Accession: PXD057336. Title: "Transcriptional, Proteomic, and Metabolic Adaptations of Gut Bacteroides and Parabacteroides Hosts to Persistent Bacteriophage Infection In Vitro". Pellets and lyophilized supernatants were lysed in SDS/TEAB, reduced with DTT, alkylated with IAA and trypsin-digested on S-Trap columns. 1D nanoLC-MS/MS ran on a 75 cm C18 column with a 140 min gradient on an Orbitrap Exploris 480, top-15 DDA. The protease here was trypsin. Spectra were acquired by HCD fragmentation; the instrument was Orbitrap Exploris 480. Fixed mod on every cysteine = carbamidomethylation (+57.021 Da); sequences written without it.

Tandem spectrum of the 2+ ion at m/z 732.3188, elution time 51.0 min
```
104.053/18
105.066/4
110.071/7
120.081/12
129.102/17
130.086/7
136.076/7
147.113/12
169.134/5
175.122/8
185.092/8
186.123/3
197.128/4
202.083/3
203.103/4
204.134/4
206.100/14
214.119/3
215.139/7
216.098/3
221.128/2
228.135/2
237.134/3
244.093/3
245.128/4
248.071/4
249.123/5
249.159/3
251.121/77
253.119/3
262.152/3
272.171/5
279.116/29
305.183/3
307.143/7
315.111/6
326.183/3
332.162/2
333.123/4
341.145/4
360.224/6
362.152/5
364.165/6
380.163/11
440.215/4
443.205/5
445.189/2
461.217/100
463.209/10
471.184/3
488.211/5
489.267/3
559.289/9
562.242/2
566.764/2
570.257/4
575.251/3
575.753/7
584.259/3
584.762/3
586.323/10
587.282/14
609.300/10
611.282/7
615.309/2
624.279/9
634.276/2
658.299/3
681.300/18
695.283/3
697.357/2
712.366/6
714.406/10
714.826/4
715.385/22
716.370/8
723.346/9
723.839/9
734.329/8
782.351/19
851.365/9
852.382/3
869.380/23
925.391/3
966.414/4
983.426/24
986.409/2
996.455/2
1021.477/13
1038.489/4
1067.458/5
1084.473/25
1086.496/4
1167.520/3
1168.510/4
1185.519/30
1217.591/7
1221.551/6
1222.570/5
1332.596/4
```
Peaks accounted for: 147.113: y1; 307.143: y2; 364.165: y3; 461.217: y4; 624.279: y5; 681.300: y6; 782.351: y7; 869.380: y8; 983.426: y9; 1084.473: y10; 1185.519: y11; 1332.596: y12; 279.116: b2; 380.163: b3; 129.102: y1-H2O; 130.086: y1-NH3; 443.205: y4-H2O; 851.365: y8-H2O; 1167.520: y11-H2O; 584.259: y11-H2O++; 362.152: b3-H2O; 251.121: a2; 185.092: TT-H2O internal; 202.083: NS internal; 203.103: TT internal; 216.098: TN internal; 221.128: FT-CO internal; 249.123: FT internal; 315.111: PGC internal; 104.053: M immonium; 120.081: F immonium; 136.076: Y immonium; 584.762: y11-H2O++ isotope
Top candidate: MFTTNSTGYPGCK (confidence 99%)
Modified residues: only the fixed ones; Calculated mass: 1462.6221 Da; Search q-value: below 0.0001; Protein match: Hydroxylamine reductase (hcp, A0A6N2UY24); Species: Bacteroides intestinalis; Neutral mass: 1462.623 Da